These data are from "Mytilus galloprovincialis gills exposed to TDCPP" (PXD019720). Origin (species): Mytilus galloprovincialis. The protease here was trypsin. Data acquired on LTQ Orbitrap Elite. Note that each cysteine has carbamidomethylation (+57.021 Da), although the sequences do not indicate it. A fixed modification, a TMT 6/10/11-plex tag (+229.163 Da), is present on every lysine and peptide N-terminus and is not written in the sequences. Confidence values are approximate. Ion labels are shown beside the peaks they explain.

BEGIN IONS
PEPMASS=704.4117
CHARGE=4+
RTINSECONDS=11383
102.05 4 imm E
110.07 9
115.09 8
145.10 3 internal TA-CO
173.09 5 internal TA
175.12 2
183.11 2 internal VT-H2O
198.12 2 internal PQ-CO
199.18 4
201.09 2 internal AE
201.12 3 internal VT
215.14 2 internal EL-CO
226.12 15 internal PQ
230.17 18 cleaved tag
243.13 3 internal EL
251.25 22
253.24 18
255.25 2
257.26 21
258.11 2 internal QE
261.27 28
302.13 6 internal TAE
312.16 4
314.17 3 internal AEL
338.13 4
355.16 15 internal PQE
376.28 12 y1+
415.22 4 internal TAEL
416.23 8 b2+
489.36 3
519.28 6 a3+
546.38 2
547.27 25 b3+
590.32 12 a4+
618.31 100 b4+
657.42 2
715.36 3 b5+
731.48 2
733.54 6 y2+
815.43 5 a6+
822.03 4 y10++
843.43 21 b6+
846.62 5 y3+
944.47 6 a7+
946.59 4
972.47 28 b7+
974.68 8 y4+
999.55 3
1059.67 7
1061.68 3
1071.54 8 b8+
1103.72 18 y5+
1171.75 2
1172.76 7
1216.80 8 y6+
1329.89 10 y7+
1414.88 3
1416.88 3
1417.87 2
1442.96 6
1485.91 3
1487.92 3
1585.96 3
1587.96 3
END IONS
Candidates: {"GEMAPQEVTAELLIEQIKK": "99%"}
PTMs: only the fixed ones
Chemical formula: C117[13C]12H219N26[15N]3O37S
Theoretical neutral mass: 2813.6181 Da
Mass error: -0.1 ppm
Share of listed intensity explained: 68%
Bonds covered: 15 of 18
Residues whose order the peaks leave open: G1-E2, A10-L12